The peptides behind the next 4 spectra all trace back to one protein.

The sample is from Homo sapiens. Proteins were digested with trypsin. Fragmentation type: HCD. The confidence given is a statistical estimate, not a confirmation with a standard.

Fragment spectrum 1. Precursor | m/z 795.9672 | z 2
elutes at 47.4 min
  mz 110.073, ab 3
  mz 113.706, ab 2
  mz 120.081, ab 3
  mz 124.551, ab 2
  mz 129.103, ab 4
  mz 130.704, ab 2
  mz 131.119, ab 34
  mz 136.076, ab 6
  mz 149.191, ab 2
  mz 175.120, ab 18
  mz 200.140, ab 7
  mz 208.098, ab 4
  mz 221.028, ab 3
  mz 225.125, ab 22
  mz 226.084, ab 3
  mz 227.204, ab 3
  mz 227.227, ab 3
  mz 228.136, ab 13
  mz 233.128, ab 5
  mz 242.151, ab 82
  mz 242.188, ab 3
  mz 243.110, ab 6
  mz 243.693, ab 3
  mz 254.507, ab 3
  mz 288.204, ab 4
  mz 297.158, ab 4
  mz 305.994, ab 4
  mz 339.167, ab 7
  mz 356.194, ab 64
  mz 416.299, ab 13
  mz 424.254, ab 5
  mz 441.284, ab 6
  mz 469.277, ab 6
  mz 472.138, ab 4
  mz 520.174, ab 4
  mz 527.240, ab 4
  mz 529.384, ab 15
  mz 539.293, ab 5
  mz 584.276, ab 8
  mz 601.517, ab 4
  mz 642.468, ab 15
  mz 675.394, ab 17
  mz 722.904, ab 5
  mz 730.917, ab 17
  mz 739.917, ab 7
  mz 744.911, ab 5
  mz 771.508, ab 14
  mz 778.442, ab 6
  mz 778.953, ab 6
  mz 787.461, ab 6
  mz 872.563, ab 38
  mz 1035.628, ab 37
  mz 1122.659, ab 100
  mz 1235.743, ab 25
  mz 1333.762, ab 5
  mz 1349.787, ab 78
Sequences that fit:
1. LQNLSYTEILKIR, probability 0.99
Labelled peaks: 175.120 is y1 | 288.204 is y2 | 416.299 is y3 | 529.384 is y4 | 642.468 is y5 | 771.508 is y6 | 872.563 is y7 | 1035.628 is y8 | 1122.659 is y9 | 1235.743 is y10 | 1349.787 is y11 | 675.394 is y11^2+ | 242.151 is b2 | 356.194 is b3 | 469.277 is b4 | 730.917 is y12-17^2+ | 225.125 is b2-17 | 339.167 is b3-17 | 441.284 is a4 | 787.461 is parent-17^2+ | 200.140 is internal-NL-28 | 228.136 is internal-NL | 242.188 is internal-LK | 243.110 is internal-QN | 136.076 is Y immonium

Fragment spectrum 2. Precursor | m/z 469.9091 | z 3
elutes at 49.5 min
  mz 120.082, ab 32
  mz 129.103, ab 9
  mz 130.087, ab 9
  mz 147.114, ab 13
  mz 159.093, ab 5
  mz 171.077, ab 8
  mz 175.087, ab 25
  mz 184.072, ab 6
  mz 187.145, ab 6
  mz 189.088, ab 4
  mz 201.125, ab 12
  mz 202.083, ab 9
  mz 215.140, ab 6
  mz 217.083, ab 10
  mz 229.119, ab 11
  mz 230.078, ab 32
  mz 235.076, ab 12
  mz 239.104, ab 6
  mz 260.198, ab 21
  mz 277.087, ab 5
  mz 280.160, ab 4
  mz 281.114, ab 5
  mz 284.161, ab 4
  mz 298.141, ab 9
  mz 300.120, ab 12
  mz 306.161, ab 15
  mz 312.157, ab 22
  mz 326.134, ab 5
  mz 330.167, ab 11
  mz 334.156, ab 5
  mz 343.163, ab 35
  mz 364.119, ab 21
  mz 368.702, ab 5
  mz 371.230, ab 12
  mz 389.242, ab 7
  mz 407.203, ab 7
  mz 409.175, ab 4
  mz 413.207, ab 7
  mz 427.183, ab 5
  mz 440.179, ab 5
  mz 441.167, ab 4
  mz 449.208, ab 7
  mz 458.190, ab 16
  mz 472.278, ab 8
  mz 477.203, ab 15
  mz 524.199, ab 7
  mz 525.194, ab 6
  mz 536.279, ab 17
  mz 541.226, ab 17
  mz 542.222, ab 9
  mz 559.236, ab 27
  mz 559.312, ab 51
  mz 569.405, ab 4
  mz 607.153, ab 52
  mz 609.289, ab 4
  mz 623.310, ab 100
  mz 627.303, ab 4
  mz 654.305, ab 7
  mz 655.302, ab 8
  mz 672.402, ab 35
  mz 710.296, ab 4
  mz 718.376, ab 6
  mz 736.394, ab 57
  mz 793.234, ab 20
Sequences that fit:
1. NDLDTLLSM[Oxidation]EIK, probability 0.99
Labelled peaks: 147.114 is y1 | 260.198 is y2 | 389.242 is y3 | 536.279 is y4 | 623.310 is y5 | 312.157 is y5^2+ | 736.394 is y6 | 368.702 is y6^2+ | 230.078 is b2 | 343.163 is b3 | 458.190 is b4 | 559.236 is b5 | 129.103 is y1-18 | 130.087 is y1-17 | 371.230 is y3-18 | 472.278 is y4-64 | 559.312 is y5-64 | 280.160 is y5-64^2+ | 326.134 is b3-17 | 440.179 is b4-18 | 441.167 is b4-17 | 541.226 is b5-18 | 655.302 is b6-17 | 202.083 is a2 | 187.145 is internal-TL-28 | 189.088 is internal-DT-28 | 201.125 is internal-LS | 215.140 is internal-TL | 217.083 is internal-DT | 229.119 is internal-DL | 235.076 is internal-SM[Oxidation] | 277.087 is internal-M[Oxidation]E | 330.167 is internal-LDT | 364.119 is internal-SM[Oxidation]E | 477.203 is internal-LSM[Oxidation]E

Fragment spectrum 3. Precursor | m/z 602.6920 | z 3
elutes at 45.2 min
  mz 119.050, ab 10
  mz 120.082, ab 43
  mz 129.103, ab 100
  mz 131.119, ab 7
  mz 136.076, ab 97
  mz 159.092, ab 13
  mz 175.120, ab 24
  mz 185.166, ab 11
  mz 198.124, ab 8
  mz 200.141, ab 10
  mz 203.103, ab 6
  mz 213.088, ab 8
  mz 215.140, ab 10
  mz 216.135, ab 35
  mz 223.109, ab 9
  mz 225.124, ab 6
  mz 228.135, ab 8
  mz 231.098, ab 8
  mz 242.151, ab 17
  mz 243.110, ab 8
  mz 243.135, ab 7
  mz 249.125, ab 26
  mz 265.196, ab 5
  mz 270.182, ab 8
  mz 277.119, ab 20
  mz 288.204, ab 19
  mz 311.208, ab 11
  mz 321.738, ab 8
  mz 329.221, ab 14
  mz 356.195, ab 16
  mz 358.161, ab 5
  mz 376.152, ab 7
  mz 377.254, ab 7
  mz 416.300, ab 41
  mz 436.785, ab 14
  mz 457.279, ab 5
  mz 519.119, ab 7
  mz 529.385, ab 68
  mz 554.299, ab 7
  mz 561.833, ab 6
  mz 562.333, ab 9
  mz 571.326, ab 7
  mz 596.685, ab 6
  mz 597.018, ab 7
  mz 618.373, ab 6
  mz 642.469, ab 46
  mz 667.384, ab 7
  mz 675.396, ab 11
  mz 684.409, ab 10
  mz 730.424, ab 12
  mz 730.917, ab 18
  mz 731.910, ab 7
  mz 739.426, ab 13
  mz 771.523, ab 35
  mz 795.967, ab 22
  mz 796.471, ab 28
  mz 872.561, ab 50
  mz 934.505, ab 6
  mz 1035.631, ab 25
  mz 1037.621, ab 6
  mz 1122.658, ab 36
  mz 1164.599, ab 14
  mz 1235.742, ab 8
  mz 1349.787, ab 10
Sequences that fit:
1. SKLQNLSYTEILKIR, probability 0.99
Labelled peaks: 175.120 is y1 | 288.204 is y2 | 416.300 is y3 | 529.385 is y4 | 265.196 is y4^2+ | 642.469 is y5 | 321.738 is y5^2+ | 872.561 is y7 | 436.785 is y7^2+ | 1035.631 is y8 | 1122.658 is y9 | 561.833 is y9^2+ | 1235.742 is y10 | 618.373 is y10^2+ | 1349.787 is y11 | 675.396 is y11^2+ | 739.426 is y12^2+ | 795.967 is y13^2+ | 216.135 is b2 | 329.221 is b3 | 457.279 is b4 | 571.326 is b5 | 684.409 is b6 | 934.505 is b8 | 1164.599 is b10 | 200.141 is y3-17^2+ | 377.254 is y6-18^2+ | 730.424 is y12-18^2+ | 730.917 is y12-17^2+ | 198.124 is b2-18 | 311.208 is b3-18 | 554.299 is b5-17 | 667.384 is b6-17 | 596.685 is parent-18^3+ | 597.018 is parent-17^3+ | 203.103 is internal-TE-28 | 213.088 is internal-TE-18 | 215.140 is internal-EI-28 | 225.124 is internal-EI-18 | 228.135 is internal-NL | 231.098 is internal-TE | 242.151 is internal-LQ | 243.110 is internal-QN | 243.135 is internal-EI | 356.195 is internal-LQN | 136.076 is Y immonium | 796.471 is y13^2+ isotope

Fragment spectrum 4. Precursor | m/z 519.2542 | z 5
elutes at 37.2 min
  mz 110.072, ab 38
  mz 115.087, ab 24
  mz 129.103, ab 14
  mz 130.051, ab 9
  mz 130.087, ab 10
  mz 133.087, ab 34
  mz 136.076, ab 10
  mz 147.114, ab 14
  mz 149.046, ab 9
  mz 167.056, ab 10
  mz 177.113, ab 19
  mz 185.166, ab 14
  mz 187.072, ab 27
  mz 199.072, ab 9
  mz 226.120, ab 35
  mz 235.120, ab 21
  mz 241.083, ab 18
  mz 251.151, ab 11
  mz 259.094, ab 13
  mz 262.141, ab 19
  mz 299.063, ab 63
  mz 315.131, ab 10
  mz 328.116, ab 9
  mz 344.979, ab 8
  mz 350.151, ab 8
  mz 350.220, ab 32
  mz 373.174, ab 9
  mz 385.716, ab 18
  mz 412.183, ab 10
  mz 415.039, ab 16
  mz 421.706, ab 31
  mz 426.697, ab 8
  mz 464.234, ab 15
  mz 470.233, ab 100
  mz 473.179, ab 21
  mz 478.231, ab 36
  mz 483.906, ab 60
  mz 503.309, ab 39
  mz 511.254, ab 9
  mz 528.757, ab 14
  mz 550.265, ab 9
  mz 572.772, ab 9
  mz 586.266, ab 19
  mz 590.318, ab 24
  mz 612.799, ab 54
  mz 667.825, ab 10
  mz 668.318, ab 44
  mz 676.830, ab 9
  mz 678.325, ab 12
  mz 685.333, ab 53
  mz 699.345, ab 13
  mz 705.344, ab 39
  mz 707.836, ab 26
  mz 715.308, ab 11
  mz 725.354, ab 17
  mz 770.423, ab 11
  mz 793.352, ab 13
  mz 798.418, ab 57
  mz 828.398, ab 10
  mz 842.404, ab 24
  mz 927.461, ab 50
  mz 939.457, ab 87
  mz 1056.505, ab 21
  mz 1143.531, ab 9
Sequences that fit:
1. VLHYGDLEESPQGEVPHDSLQDK, probability 0.99
Labelled peaks: 147.114 is y1 | 262.141 is y2 | 590.318 is y5 | 705.344 is y6 | 842.404 is y7 | 421.706 is y7^2+ | 939.457 is y8 | 470.233 is y8^2+ | 612.799 is y11^2+ | 676.830 is y12^2+ | 725.354 is y13^2+ | 483.906 is y13^3+ | 350.220 is b3 | 685.333 is b6 | 798.418 is b7 | 927.461 is b8 | 464.234 is b8^2+ | 1056.505 is b9 | 528.757 is b9^2+ | 1143.531 is b10 | 668.318 is b18^3+ | 129.103 is y1-18 | 130.087 is y1-17 | 373.174 is y3-17 | 511.254 is y9-17^2+ | 667.825 is y12-18^2+ | 185.166 is a2 | 770.423 is a7 | 187.072 is internal-GE | 226.120 is internal-PQ | 235.120 is internal-PH | 241.083 is internal-EE-18 | 251.151 is internal-LH | 259.094 is internal-EE | 315.131 is internal-QGE | 412.183 is internal-PQGE | 473.179 is internal-HYGD | 550.265 is internal-PHDSL | 678.325 is internal-PHDSLQ | 110.072 is H immonium | 136.076 is Y immonium

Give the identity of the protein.
Engulfment and cell motility protein 1 (ELMO1, Q92556).

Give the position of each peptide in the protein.
SKLQNLSYTEILKIR (504-518), LQNLSYTEILKIR (506-518), VLHYGDLEESPQGEVPHDSLQDK (585-607), NDLDTLLSMEIK (684-695).

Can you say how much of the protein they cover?
50 out of 727 residues (7%).